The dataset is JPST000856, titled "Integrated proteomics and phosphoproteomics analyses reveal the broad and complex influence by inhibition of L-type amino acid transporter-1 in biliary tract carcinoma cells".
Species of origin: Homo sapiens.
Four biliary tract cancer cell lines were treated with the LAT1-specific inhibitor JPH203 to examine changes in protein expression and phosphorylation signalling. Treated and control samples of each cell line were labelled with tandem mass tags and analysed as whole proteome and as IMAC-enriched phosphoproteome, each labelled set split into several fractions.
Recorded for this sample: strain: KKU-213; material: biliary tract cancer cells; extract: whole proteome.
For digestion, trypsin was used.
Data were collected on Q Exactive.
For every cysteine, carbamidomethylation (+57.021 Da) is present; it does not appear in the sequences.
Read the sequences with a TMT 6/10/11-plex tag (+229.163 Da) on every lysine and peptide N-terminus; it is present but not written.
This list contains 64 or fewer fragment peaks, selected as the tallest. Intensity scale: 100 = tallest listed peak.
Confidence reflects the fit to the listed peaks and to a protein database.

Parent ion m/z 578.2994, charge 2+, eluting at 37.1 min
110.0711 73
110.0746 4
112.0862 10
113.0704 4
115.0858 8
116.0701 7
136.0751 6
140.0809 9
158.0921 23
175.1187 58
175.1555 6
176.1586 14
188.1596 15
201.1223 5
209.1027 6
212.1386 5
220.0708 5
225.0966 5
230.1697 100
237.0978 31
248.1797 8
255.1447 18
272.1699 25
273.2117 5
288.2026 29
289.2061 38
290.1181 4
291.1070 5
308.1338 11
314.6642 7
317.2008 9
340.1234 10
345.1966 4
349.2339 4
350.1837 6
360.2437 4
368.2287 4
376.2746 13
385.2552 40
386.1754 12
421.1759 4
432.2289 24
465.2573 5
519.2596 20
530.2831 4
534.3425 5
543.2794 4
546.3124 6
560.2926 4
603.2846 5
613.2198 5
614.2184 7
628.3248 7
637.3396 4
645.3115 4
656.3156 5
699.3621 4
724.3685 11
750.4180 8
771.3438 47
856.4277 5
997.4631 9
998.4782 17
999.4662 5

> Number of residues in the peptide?
Length: 8 residues.

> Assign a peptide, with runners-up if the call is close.
1. SDSHDIPR, 0.99

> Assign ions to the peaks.
175.1187 is y1, 272.1699 is y2, 385.2552 is y3, 637.3396 is y5, 724.3685 is y6, 317.2008 is b1, 432.2289 is b2, 519.2596 is b3, 656.3156 is b4, 771.3438 is b5, 386.1754 is b5++, 158.0921 is y1-NH3, 255.1447 is y2-NH3, 368.2287 is y3-NH3, 289.2061 is a1, 628.3248 is a4, 225.0966 is int. SH, 340.1234 is int. DSH, 110.0711 is H immonium, 112.0862 is R-NH3 immonium, 230.1697 is intact tag

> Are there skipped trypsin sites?
Zero.

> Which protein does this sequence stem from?
Heme A synthase COX15 (COX15, Q7KZN9), residues 210 to 217.